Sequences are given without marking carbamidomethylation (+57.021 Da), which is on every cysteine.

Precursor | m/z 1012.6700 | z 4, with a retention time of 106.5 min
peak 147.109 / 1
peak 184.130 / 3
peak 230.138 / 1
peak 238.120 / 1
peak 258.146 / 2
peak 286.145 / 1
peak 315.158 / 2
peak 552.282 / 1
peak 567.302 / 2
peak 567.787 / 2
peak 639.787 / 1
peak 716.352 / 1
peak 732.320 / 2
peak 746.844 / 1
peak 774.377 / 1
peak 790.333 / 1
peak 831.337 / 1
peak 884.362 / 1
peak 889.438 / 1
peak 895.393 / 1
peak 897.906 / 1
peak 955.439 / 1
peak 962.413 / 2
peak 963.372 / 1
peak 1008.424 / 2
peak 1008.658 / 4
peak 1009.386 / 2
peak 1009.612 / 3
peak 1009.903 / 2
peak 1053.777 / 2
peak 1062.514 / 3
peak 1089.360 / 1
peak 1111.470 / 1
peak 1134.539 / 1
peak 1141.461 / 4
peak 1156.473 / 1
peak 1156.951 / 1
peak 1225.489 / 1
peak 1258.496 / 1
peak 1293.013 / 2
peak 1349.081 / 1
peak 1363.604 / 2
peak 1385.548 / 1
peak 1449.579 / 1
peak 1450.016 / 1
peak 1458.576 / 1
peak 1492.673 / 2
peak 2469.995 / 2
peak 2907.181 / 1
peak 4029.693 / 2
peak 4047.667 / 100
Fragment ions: 258.146 is y2-H2O, 732.320 is b14(2+), 746.844 is y13(2+), 774.377 is b8, 790.333 is y22(3+), 831.337 is b16-H2O(2+), 1008.424 is prec-NH3(4+), 1053.777 is y29(3+), 1062.514 is y9, 1141.461 is b11, 1156.473 is b23(2+), 1293.013 is y24(2+), 1363.604 is y12, 1385.548 is y26(2+), 1492.673 is y13, 2469.995 is y23, 2907.181 is y27, 4047.667 is prec
Assignment: NSIAGHGHDHDHGQDTGGSNSTEEDEDDAAMREAEVEK 90%
PTMs: none | Monoisotopic mass: 4046.6441 Da | Precursor error: +1.7 ppm | Matched intensity: 72% | Bond coverage: 11 of 37 | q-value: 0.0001 | Residues whose order the peaks leave open: N1-H8, H10-D11, G13-Q14, G17-E23, E24-D25, D27-A29, A30-K38

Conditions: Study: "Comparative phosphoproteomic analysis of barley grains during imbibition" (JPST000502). Embryos from imbibed half-grains were extracted in 8 M urea, digested with Lys-C and trypsin, and SDB-XC desalted. Phosphopeptides were enriched by HAMMOC titania tips and analysed by LC-MS/MS on a TripleTOF 5600. The sample: organism: Hordeum vulgare; strain: Golden Promise; material: embryo; extract: phosphopeptide enrichment (HAMMOC, titania). Proteolysis was carried out with trypsin. Analysis was carried out on TripleTOF 5600.